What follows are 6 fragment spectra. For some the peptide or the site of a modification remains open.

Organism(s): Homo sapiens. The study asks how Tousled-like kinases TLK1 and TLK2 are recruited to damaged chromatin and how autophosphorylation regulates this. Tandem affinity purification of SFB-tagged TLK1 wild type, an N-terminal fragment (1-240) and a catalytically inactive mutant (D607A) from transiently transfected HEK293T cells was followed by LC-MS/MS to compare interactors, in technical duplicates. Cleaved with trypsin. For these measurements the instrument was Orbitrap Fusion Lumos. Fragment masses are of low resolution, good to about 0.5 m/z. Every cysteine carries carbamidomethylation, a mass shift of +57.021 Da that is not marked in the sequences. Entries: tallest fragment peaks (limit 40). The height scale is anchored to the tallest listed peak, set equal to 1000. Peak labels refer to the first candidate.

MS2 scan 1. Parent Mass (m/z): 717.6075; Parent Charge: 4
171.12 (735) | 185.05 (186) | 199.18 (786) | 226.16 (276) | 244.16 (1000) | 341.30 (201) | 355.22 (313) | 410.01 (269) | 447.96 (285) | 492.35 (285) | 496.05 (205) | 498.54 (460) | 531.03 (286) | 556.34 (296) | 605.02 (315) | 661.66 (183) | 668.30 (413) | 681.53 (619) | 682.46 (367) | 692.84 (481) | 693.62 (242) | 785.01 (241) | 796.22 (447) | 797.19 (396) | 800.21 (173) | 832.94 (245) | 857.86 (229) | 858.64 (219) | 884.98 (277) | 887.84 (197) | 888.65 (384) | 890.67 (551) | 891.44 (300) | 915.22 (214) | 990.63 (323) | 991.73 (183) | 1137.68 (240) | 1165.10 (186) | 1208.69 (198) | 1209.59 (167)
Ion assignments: y_2 +PK (244.16), y_6 (681.53), y_6^2 (341.30), y_7^2 +H (410.01), y_9 +GD (990.63), y_9^2 (496.05), y_10 +F (1137.68), y_11 +A (1208.69), y_11^2 (605.02), y_12^2 +L (661.66), y_15^2 +PTA (796.22), y_15^3 (531.03), y_17^2 +PS (887.84), b_2 +TP (199.18), y_2-18 (226.16), b_10-98^2 (498.54), a_2 (171.12), b_4-18 or y_3-17 (355.22), b_18-98^2 or y_25^3 (890.67), parent-98^4 (692.84), y_9+i (991.73), y_11+i (1209.59)
Proposed sequence: TPSSSVRPNS[Phospho]PSPTALAFGDHPIVQPK 60% or TPS[Phospho]SSVRPNSPSPTALAFGDHPIVQPK 15% or TPSS[Phospho]SVRPNSPSPTALAFGDHPIVQPK 10% or TPSSS[Phospho]VRPNSPSPTALAFGDHPIVQPK 10%
These differ only in where the modification sits.

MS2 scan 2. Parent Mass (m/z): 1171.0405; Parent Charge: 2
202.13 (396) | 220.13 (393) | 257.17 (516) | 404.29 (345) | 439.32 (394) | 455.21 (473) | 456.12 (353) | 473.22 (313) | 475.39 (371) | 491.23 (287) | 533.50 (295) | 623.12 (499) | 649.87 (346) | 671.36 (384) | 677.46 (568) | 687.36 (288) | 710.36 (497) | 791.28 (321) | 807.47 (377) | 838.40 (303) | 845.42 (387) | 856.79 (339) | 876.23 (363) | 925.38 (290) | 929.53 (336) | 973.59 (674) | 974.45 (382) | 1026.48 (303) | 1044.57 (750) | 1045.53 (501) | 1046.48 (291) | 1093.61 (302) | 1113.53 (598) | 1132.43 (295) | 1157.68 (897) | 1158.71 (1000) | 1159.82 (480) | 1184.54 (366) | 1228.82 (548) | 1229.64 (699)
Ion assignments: y_2 +SN (220.13), y_7 (710.36), y_9 +GA (838.40), y_10 +S (925.38), y_11 +T (1026.48), y_12 +S (1113.53), y_13 +A (1184.54), b_7 (677.46), b_9 +PA (845.42), b_11 +GA (973.59), b_12 +A (1044.57), b_13 +I (1157.68), b_14 +A (1228.82), y_5-18 (491.23), a_5 (475.39), b_11+i (974.45), b_12+i (1045.53)
Proposed sequence: KSVSTSSPAGAAIASTSGASNN[Deamidated]SSSN 65% or KSVSTSSPAGAAIASTSGASN[Deamidated]NSSSN 30%
These differ only in where the modification sits.

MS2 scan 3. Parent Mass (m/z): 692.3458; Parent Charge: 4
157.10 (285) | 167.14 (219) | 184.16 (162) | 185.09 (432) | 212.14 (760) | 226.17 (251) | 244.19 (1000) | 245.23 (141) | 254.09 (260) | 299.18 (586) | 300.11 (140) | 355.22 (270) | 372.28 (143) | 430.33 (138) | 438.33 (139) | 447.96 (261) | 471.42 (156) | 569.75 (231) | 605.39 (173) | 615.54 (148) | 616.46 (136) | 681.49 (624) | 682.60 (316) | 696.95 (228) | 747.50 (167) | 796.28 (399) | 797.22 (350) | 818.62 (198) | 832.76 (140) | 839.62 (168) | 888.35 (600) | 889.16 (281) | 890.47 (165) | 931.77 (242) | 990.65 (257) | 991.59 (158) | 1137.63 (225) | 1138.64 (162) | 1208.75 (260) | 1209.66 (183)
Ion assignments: y_2 +PK (244.19), y_3 +Q (372.28), y_4 +V (471.42), y_6 +PI (681.49), y_7 +H (818.62), y_9 +GD (990.65), y_10 +F (1137.63), y_11 +A (1208.75), y_13^2 +AL (696.95), y_14^2 +T (747.50), y_15^2 +P (796.28), y_16^2 +S (839.62), y_17^2 +P (888.35), y_23^3 (832.76), b_2 +PS (185.09), y_2-18 (226.17), y_3-17 (355.22), b_2-18 (167.14), b_3-18 (254.09), b_9-98^2 (447.96), a_2 (157.10), a_5 (430.33), y_6+i (682.60), y_10+i (1138.64), y_11+i (1209.66)
Proposed sequence: PSSSVRPNS[Phospho]PSPTALAFGDHPIVQPK 45% or PSSS[Phospho]VRPNSPSPTALAFGDHPIVQPK 30% or PSS[Phospho]SVRPNSPSPTALAFGDHPIVQPK 20%
These differ only in where the modification sits.

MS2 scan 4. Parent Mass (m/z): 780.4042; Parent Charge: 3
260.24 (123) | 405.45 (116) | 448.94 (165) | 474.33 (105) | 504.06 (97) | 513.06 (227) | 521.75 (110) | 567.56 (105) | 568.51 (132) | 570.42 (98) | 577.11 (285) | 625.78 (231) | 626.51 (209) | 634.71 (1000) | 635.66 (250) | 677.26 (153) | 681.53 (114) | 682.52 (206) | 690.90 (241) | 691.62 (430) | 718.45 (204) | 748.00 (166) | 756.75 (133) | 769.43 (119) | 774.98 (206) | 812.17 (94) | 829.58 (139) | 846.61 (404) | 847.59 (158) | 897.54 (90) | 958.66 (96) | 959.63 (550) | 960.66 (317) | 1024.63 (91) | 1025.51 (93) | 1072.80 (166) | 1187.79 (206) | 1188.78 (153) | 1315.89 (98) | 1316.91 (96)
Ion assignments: y_2 +LK (260.24), y_4 +TI (474.33), y_6 +EN[Deamidated] (718.45), y_7 +Q (846.61), y_8 +L (959.63), y_9 +I (1072.80), y_10 +D (1187.79), y_11 +Q (1315.89), b_6 (681.53), b_7^2 +Q (405.45), b_8^2 +S (448.94), b_9 +Q (1024.63), b_9^2 (513.06), b_10^2 +Q (577.11), b_11^2 +D (634.71), b_12^2 +I (690.90), y_7+i (847.59), y_8+i (960.66), y_10+i (1188.78), y_11+i (1316.91)
Proposed sequence: KPFGHNQSQQDILQEN[Deamidated]TILK 75% or KPFGHNQSQQDILQ[Deamidated]ENTILK 15%
These differ only in where the modification sits.

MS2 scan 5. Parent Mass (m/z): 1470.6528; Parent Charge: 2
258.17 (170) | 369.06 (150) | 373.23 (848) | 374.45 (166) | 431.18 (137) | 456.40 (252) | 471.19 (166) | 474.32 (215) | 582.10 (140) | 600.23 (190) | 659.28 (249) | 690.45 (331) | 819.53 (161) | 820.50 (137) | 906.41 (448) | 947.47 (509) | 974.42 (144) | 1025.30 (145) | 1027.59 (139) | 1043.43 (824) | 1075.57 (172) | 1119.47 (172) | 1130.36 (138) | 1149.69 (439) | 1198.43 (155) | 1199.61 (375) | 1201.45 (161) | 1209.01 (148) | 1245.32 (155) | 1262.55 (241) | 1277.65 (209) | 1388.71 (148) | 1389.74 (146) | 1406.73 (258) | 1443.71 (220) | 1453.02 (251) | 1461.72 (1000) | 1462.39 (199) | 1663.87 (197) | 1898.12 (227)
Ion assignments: y_3 +PEK (373.23), y_4 +T (474.32), y_6 +SE (690.45), y_7 +E (819.53), y_8 +K (947.47), y_10 +SD (1149.69), y_11 +L (1262.55), y_13 +GS (1406.73), y_16 +GSL (1663.87), y_18 +SF (1898.12), y_20^2 +N[Deamidated]H (1075.57), y_21^2 +S (1119.47), b_9 (906.41), b_10 +H (1043.43), b_11 +S (1130.36), b_12 +F (1277.65), y_2-18 (258.17), y_4-18 (456.40), b_5-17 (471.19), b_6-17 (600.23), b_10-18 (1025.30), y_13-18 or b_27-18^2 (1388.71), parent-18^2 (1461.72)
Proposed sequence: ASTNNESSN[Deamidated]HSFGSLGSLSDKESETPEK 60% or ASTNN[Deamidated]ESSNHSFGSLGSLSDKESETPEK 25% or ASTN[Deamidated]NESSNHSFGSLGSLSDKESETPEK 10%
These differ only in where the modification sits.

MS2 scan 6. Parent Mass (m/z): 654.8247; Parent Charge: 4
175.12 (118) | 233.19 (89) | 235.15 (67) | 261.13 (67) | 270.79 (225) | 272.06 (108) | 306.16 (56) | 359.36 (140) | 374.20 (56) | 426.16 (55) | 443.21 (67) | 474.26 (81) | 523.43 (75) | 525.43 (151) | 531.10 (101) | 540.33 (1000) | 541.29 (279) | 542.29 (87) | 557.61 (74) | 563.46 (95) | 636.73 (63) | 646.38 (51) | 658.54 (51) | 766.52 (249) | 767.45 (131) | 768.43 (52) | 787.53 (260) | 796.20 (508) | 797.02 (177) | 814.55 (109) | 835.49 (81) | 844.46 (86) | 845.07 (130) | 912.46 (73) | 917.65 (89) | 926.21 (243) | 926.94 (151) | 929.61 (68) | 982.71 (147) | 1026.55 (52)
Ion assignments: y_1 +R (175.12), y_2 +M (306.16), y_3 +H (443.21), y_4 +P (540.33), y_4^2 (270.79), y_6 +LL (766.52), y_7 +Y (929.61), y_8 +P (1026.55), b_7 (912.46), b_8^2 +H (525.43), b_13^2 (796.20), b_13^3 (531.10), b_15^2 +PY (926.21), b_16^2 +L (982.71), y_3-17 (426.16), b_14-18^2 (835.49), y_4+i (541.29), y_6+i (767.45)
Proposed sequence: KEDRFDVHQLANDPYLLPHMR plus a sodium ion in place of a proton (+21.982 Da), site not determined 90%